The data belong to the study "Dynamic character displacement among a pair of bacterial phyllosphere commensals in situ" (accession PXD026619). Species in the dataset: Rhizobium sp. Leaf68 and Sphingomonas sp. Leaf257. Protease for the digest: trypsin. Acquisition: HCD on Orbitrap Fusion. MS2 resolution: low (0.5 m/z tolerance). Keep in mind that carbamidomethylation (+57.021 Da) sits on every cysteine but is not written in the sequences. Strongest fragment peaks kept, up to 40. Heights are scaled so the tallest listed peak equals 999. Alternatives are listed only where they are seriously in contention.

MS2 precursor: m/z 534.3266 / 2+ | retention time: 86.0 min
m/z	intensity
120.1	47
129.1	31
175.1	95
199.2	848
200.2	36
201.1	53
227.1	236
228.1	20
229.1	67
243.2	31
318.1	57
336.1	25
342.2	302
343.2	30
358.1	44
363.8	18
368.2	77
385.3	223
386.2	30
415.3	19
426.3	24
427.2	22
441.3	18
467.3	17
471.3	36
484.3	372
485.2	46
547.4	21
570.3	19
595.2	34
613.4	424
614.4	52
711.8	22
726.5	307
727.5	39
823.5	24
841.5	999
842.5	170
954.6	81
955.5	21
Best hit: LLDLEVPLR
Assignment confidence: very strong
Other possibilities: none
Modified residues: none; Chemical formula: C49H86N12O14; Theoretical neutral mass: 1066.6386 Da; Mass error: +0.0 ppm; Bond coverage: 7 of 8; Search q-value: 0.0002; Observed mass: 1066.639 Da; Order not shown by the fragments: P7-L8
Assigned peaks: [(175.1, "y1"), (199.2, "a2"), (227.1, "b2"), (342.2, "b3"), (368.2, "y3-NH3"), (385.3, "y3"), (386.2, "y3 M+1"), (467.3, "y4-NH3"), (484.3, "y4"), (485.2, "y4 M+1"), (613.4, "y5"), (614.4, "y5 M+1"), (726.5, "y6"), (727.5, "y6 M+1"), (823.5, "y7-H2O"), (841.5, "y7"), (842.5, "y7 M+1"), (954.6, "y8"), (955.5, "y8 M+1")]